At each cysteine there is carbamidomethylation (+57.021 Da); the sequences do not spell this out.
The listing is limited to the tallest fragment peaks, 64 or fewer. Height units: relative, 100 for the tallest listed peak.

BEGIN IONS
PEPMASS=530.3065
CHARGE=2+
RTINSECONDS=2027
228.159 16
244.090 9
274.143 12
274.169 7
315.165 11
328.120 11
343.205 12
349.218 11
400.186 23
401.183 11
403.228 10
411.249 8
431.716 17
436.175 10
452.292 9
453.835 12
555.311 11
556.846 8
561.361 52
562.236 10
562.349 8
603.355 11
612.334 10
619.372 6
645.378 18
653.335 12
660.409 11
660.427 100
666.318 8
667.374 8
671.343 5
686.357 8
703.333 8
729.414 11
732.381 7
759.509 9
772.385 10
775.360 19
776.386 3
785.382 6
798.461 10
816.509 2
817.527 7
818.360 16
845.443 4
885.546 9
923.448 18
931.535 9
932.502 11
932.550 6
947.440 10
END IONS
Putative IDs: {"GAN[+0.9840]GVVIVTTK": "98%"}
Formula: C46H82N12O16
Theoretical neutral mass: 1058.5972 Da
Precursor mass error: +1.2 ppm
Matched intensity: 33%
Source protein: TonB-linked outer membrane protein, SusC/RagA family (SAMN05444388_1266, A0A1M5W982)
Observed mass: 1058.598 Da
Annotation: 660.427 (y6) | 561.361 (y5) | 400.186 (b5) | 612.334 (b7) | 244.090 (b3) | 759.509 (y7) | 931.535 (y9) | 816.509 (y8)

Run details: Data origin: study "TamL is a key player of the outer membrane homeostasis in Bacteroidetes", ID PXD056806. Sample: Flavobacterium johnsoniae. The digest was prepared with trypsin. Analysis was carried out on timsTOF Pro.